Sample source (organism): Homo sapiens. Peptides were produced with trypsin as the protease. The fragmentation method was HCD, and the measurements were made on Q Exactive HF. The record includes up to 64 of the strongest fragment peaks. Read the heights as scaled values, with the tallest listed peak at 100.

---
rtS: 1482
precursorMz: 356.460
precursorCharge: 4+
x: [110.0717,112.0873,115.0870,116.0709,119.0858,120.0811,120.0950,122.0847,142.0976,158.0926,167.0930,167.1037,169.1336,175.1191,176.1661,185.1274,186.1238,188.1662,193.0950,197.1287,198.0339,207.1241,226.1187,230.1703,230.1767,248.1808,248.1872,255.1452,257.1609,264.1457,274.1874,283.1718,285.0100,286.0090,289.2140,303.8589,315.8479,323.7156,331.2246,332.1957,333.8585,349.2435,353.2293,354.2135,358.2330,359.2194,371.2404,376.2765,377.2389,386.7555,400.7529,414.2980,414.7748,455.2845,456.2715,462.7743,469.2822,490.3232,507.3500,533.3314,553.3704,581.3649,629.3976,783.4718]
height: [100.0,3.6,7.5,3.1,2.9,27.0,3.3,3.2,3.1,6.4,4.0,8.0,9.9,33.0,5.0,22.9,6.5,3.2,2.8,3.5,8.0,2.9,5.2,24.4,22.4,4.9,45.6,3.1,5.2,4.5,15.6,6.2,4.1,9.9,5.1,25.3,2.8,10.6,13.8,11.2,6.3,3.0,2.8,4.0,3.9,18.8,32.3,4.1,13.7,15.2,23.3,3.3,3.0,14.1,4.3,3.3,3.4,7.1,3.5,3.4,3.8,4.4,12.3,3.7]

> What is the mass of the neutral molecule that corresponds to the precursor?
1421.811 Da, found by subtracting 1.00728 from the m/z and multiplying the difference by 4.

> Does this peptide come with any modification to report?
Yes. What should be reported: a TMT 6/10/11-plex tag on the N-terminus.

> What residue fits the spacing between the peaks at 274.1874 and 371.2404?
The gap is 97.0530, which matches proline (P), residue mass 97.0528.

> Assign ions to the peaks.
[(175.1191, "y1+ +R"), (274.1874, "y2+ +V"), (371.2404, "y3+ +P"), (186.1238, "y3++"), (377.2389, "b1+ +[TMT6plex]-F"), (490.3232, "b2+ +L"), (323.7156, "b3++ +R"), (400.7529, "b5++ +PG"), (469.2822, "b6++ +H"), (158.0926, "y1-NH3+"), (257.1609, "y2-NH3+"), (353.2293, "y3-H2O+"), (354.2135, "y3-NH3+"), (629.3976, "b3-NH3+"), (783.4718, "b5-NH3+"), (349.2435, "a1+"), (169.1336, "internal-PV-CO"), (197.1287, "internal-PV"), (110.0717, "immonium H"), (112.0873, "immonium R-NH3"), (120.0811, "immonium F"), (230.1703, "whole tag")]

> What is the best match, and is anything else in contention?
1. [TMT6plex]-FLRPGHDPVR: almost certain, 99%

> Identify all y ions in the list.
y1, y2 and y3.

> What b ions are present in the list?
b1, b2, b3, b5 and b6.

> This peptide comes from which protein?
LLGL scribble cell polarity complex component 2 (LLGL2, Q6P1M3), residues 4 to 13.

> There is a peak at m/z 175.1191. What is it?
m/z 175.1191 is due to y1+, that is, the last residue (R), charge 1+.